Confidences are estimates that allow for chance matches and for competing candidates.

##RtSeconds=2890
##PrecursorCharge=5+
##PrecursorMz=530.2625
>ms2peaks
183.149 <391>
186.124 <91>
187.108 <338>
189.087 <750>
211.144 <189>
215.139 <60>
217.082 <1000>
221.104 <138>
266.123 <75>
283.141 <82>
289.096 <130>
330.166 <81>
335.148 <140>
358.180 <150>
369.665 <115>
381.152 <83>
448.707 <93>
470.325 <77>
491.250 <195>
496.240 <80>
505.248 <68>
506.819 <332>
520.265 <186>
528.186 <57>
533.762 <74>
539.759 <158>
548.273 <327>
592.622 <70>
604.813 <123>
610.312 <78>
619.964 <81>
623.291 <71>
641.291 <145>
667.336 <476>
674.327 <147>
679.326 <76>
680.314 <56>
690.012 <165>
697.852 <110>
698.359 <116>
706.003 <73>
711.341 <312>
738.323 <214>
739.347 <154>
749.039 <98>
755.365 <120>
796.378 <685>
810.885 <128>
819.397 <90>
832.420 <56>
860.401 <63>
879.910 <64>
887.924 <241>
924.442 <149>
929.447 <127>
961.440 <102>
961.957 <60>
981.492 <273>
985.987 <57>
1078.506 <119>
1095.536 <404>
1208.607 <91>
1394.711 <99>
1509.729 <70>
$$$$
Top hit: SVSELPIM(+15.99)HQDWLNGKEFK(+57.02)C(+57.02)R
How sure: probable
PTMs: oxidation on M8, carbamidomethylation on K19 and carbamidomethylation on C20 | Chemical formula: C115H179N33O35S2 | Monoisotopic mass: 2646.2683 Da | Precursor mass error: +3.0 ppm | Intensity explained: 76% | Backbone bonds with an ion: 15 of 20 | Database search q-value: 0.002 | Precursor neutral mass: 2646.276 Da
Marked peaks: 183.149 = LP-CO internal; 186.124 = GK internal; 187.108 = b2; 189.087 = SE-CO internal; 211.144 = LP internal; 217.082 = SE internal; 266.123 = HQ internal; 330.166 = SEL internal; 335.148 = y2; 358.180 = PIM(+15.99) internal; 381.152 = HQD internal; 491.250 = y7^2+; 520.265 = y3; 528.186 = M(+15.99)HQD internal; 539.759 = y8-NH3^2+; 548.273 = y8^2+; 604.813 = y9^2+; 641.291 = y14^3+; 667.336 = y4; 697.852 = y10^2+; 698.359 = y10^2+ M+1; 711.341 = y16^3+; 738.323 = PIM(+15.99)HQD internal; 749.039 = y17^3+; 755.365 = y11^2+; 796.378 = y5; 810.885 = y12-NH3^2+; 819.397 = y12^2+; 887.924 = y13^2+; 929.447 = y14-CH4SO^2+; 961.440 = y14^2+; 981.492 = y7; 1078.506 = y8-NH3; 1095.536 = y8; 1208.607 = y9; 1394.711 = y10; 1509.729 = y11

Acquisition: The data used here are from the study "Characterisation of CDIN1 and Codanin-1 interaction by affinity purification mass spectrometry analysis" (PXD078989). Sample: Homo sapiens. The study asks which proteins interact with endogenous CDIN1, a protein mutated in congenital dyserythropoietic anaemia type I, in an erythroid cell line. It also characterises the CDIN1–Codanin-1 complex as an RNA nuclease. Affinity purification mass spectrometry used HUDEP-2 cells with endogenously 3xFLAG-tagged CDIN1, compared against untagged wild-type cells. Recorded for this sample: strain: HUDEP-2. Proteolysis: trypsin. These are HCD spectra acquired on Q Exactive.